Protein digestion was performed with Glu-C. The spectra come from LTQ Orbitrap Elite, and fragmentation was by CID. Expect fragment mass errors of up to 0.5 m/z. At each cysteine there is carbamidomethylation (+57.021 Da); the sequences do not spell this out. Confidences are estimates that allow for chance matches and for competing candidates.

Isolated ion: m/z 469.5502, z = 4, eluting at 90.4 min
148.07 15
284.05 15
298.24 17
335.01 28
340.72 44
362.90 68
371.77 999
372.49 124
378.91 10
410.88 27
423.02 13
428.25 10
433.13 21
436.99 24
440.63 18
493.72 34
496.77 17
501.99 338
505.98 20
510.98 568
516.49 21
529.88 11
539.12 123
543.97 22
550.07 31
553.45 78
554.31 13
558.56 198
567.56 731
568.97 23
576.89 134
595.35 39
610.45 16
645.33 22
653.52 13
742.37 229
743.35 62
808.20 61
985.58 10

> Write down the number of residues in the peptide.
Residues: 16.

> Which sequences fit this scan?
  LKRVLPIISIPERVLE (prob. 99%)

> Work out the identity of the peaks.
- y6^2, 371.77
- b10^2, 567.56
- b9^2, 510.98
- b9-H2O^2, 501.99
- y6, 742.37
- b10-H2O^2, 558.56
- b15^3, 576.89
- b14^3, 539.12
- y6 13C, 743.35
- b14^2, 808.20
- y5, 645.33
- y4, 516.49

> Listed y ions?
y4, y5 and y6.